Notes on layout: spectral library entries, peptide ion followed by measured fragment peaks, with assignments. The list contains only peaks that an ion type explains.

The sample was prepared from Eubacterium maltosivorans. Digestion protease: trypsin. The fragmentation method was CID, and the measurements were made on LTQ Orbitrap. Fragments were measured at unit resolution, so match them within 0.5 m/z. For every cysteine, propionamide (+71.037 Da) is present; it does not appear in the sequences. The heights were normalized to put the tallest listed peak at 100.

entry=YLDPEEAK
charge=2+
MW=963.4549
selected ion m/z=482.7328
mass_to_charge 218.11; y 3; label y2 | mass_to_charge 249.09; y 24; label a2 | mass_to_charge 277.05; y 22; label b2 | mass_to_charge 392.19; y 14; label b3 | mass_to_charge 573.38; y 26; label y5
mass_to_charge 574.36; y 4; label y5 13C | mass_to_charge 688.36; y 100; label y6 | mass_to_charge 689.42; y 18; label y6 13C | mass_to_charge 747.18; y 4; label b6 | mass_to_charge 801.43; y 7; label y7
Match probability: 95%

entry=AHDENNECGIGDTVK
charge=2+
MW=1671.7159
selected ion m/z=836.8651
mass_to_charge 453.30; y 15; label b4 | mass_to_charge 689.35; y 13; label y7 | mass_to_charge 801.67; y 18; label y14++ | mass_to_charge 810.32; y 14; label b7 | mass_to_charge 828.10; y 100; label p-H2O++
mass_to_charge 1106.67; y 19; label y10 | mass_to_charge 1137.46; y 14; label b10-NH3 | mass_to_charge 1154.40; y 30; label b10 | mass_to_charge 1155.56; y 17; label b10 13C | mass_to_charge 1326.55; y 31; label b12
mass_to_charge 1349.88; y 17; label y12 | mass_to_charge 1464.52; y 20; label y13 | mass_to_charge 1465.41; y 21; label y13 13C | mass_to_charge 1526.74; y 25; label b14
Match probability: 99%

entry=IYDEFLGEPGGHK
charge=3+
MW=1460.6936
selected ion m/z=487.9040
mass_to_charge 249.09; y 5; label a2 | mass_to_charge 471.40; y 4; label y9++ | mass_to_charge 495.39; y 9; label y5 | mass_to_charge 496.44; y 3; label y5 13C | mass_to_charge 593.52; y 100; label y11++
mass_to_charge 624.31; y 3; label y6 | mass_to_charge 675.14; y 57; label y12++ | mass_to_charge 681.39; y 11; label y7 | mass_to_charge 682.38; y 3; label y7 13C | mass_to_charge 781.47; y 2; label b6
mass_to_charge 794.50; y 2; label y8 | mass_to_charge 838.37; y 2; label b7
Match probability: 99%

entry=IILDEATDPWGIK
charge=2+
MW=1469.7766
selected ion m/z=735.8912
mass_to_charge 584.33; y 30; label b5 | mass_to_charge 600.27; y 56; label y5 | mass_to_charge 655.29; y 33; label b6 | mass_to_charge 679.47; y 17; label y12++ | mass_to_charge 715.31; y 100; label y6
mass_to_charge 756.10; y 18; label b7 | mass_to_charge 799.42; y 23; label y7-NH3 | mass_to_charge 816.59; y 77; label y7 | mass_to_charge 887.46; y 29; label y8 | mass_to_charge 1016.26; y 21; label y9
mass_to_charge 1131.35; y 45; label y10 | mass_to_charge 1244.48; y 47; label y11
Match probability: 99%